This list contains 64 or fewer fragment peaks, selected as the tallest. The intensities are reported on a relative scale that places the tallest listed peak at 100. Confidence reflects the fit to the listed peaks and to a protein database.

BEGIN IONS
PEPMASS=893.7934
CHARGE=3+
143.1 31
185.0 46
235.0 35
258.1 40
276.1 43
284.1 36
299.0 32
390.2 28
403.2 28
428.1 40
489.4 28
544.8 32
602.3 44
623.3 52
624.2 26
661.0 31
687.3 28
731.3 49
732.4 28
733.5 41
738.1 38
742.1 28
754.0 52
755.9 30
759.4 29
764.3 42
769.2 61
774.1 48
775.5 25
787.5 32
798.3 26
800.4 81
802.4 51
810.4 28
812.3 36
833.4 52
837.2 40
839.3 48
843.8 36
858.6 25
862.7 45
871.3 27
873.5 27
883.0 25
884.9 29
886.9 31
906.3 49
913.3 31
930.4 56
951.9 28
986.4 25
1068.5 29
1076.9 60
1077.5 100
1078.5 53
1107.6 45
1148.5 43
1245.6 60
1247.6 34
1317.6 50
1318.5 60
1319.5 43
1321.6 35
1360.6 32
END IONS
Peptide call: GLQEVSDNRPPQLPPEYAEALVEK (probable)
PTMs: none
Explained intensity: 19%
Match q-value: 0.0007
Organism: Trichodesmium erythraeum
Measured neutral mass: 2678.358 Da
Order taken from the database: G1-L2, S6-Q12, P15-Y17, A18-V22, E23-K24
Peak annotations:
y2 276.1
y7 759.4
y10 1148.5
y11 1245.6
y19 2+ 1077.5
y22 3+ 837.2
b3 299.0
b4 428.1
b12 1321.6
b17-H2O 2+ 951.9
a2 143.1

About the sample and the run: The origin of the sample is Trichodesmium erythraeum IMS101. Recorded for this sample: strain: IMS101. Digestion enzyme: trypsin. The data come from Orbitrap Fusion. Fragment tolerance: 0.5 m/z.